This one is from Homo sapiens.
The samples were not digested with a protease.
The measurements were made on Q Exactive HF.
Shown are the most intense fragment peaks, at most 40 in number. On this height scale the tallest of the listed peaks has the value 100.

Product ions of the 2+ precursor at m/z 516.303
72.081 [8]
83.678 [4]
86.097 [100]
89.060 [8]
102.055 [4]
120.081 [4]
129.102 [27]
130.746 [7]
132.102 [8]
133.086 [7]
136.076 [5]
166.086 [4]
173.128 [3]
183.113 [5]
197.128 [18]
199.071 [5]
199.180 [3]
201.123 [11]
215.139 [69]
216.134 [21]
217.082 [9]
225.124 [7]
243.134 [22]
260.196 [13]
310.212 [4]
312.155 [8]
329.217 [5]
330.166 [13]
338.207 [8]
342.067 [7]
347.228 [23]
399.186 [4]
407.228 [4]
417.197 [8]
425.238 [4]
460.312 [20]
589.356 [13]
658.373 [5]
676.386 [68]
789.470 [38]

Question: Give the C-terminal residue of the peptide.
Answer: Leucine or isoleucine, symbol L/I.

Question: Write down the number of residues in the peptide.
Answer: It contains 9 residues.

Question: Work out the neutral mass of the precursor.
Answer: First m/z − 1.00728, then × 2: 1030.591 Da.

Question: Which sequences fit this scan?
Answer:
* EIISEISKL, 99%

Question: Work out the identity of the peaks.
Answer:
132.102: y1
260.196: y2
347.228: y3
460.312: y4
589.356: y5
676.386: y6
789.470: y7
243.134: b2
329.217: y3-H2O
658.373: y6-H2O
225.124: b2-H2O
338.207: b3-H2O
425.238: b4-H2O
102.055: a1
215.139: a2
173.128: int IS-CO
183.113: int IS-H2O
199.071: int SE-H2O
201.123: int IS
216.134: int SK
217.082: int SE
312.155: int ISE-H2O
330.166: int ISE
417.197: int SEIS
86.097: imm L/I

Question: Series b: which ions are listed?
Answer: b2.